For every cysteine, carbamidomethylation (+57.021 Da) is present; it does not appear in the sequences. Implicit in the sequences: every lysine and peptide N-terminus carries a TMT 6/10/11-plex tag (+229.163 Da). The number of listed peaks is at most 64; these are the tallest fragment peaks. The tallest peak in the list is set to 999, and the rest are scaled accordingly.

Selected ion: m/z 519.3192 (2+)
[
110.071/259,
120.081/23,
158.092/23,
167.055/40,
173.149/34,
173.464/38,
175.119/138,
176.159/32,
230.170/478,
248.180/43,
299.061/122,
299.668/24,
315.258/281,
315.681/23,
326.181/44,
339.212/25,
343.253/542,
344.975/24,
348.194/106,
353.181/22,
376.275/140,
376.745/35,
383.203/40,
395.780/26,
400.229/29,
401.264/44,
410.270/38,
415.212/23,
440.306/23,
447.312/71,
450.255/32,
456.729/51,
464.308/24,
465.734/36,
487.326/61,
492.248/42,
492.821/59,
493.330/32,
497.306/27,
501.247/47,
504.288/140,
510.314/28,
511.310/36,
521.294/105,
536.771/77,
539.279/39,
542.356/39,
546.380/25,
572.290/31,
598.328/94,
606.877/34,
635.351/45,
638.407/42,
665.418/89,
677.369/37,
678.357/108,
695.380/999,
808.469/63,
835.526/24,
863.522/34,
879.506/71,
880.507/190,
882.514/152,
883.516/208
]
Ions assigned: 695.380 -> y7 | 343.253 -> b1 | 230.170 -> cleaved tag | 315.258 -> a1 | 175.119 -> y1 | 678.357 -> y7-NH3 | 348.194 -> y7 2+ | 598.328 -> y6 | 326.181 -> y3-NH3 | 638.407 -> b4 | 383.203 -> y4-NH3 | 677.369 -> y7-H2O | 863.522 -> b7 | 400.229 -> y4 | 510.314 -> prec-H2O 2+ | 835.526 -> a7 | 299.668 -> y6 2+ | 440.306 -> b2 | 158.092 -> y1-NH3 | 353.181 -> int(PPTG)
Likeliest peptide: LPPTGPAR (confidence 0.90)
Monoisotopic mass: 1036.6232 Da | Share of listed intensity explained: 53% | Backbone bonds with an ion: 4 of 7 | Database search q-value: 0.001 | Protein: Uncharacterized protein (CTHT_0039320, G0S3Y5) | Neutral mass: 1036.624 Da | Order taken from the database: P3-T4, G5-A7

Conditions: Organism(s): Thermochaetoides thermophila. The study asks how the thermophilic fungus Chaetomium thermophilum adapts to high temperature. Mycelia grown for 3 days at the minimum, optimum and maximum growth temperatures (30, 50 and 55 °C) were compared by TMT-labelled quantitative proteomics and HILIC-enriched N-glycoproteomics. The sample: strain: CGMCC 3.17990; material: mycelium; medium: CCM medium; time: 3 days growth; temperature: 30, 50 and 55 °C mixed in one TMT set; fraction: 5. Protease for the digest: trypsin. The mass spectrometer used was Q Exactive Plus, with HCD as the fragmentation method.